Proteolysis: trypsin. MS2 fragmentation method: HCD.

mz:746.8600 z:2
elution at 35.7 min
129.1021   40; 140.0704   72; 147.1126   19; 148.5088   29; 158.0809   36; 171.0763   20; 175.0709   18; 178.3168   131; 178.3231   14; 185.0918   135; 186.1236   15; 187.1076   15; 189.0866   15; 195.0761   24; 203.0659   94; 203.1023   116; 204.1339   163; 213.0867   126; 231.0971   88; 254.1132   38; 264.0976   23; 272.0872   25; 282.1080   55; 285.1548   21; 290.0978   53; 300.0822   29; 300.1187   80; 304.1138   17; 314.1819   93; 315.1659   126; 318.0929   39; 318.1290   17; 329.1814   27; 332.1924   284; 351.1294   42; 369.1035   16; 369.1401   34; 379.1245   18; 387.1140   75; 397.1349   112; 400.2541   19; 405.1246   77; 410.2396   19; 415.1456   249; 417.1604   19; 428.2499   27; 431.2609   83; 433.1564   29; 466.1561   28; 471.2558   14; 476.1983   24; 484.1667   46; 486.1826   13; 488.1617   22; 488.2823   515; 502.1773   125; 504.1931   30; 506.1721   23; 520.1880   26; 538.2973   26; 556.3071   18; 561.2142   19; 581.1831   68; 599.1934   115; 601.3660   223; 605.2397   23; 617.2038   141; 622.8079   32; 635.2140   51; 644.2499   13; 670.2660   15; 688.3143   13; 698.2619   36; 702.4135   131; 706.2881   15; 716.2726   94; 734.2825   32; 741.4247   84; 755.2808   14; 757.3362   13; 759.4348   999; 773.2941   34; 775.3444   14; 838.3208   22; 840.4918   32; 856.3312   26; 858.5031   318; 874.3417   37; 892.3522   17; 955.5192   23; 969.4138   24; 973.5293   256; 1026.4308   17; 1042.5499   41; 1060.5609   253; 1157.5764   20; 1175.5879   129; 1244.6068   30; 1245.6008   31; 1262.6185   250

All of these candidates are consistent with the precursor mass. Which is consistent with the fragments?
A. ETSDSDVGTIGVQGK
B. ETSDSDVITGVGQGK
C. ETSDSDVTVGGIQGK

A.

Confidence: 99%
Marked peaks:
- y1, 147.1126
- y2, 204.1339
- y3, 332.1924
- y4, 431.2609
- y5, 488.2823
- y6, 601.3660
- y7, 702.4135
- y8, 759.4348
- y9, 858.5031
- y10, 973.5293
- y11, 1060.5609
- y12, 1175.5879
- y13, 1262.6185
- b2, 231.0971
- b3, 318.1290
- b4, 433.1564
- b5, 520.1880
- b6, 635.2140
- b7, 734.2825
- b9, 892.3522
- y1-H2O, 129.1021
- y2-H2O, 186.1236
- y2-NH3, 187.1076
- y3-H2O, 314.1819
- y3-NH3, 315.1659
- y5-NH3, 471.2558
- y8-H2O, 741.4247
- y9-H2O, 840.4918
- y10-H2O, 955.5192
- y11-H2O, 1042.5499
- y12-H2O, 1157.5764
- y13-H2O, 1244.6068
- y13-NH3, 1245.6008
- y13-H2O 2+, 622.8079
- b2-H2O, 213.0867
- b3-H2O, 300.1187
- b4-H2O, 415.1456
- b5-H2O, 502.1773
- b6-H2O, 617.2038
- b7-H2O, 716.2726
- b8-H2O, 773.2941
- b9-H2O, 874.3417
- a2, 203.1023
- a7, 706.2881
- internal TS-H2O, 171.0763
- internal SD-CO, 175.0709
- internal TS, 189.0866
- internal SD, 203.0659
- internal SDS-H2O, 272.0872
- internal GVQ, 285.1548
- internal SDS, 290.0978
- internal DSD-H2O, 300.0822
- internal TSD, 304.1138
- internal DSD, 318.0929
- internal GTIG, 329.1814
- internal SDSD, 405.1246
- internal DSDV, 417.1604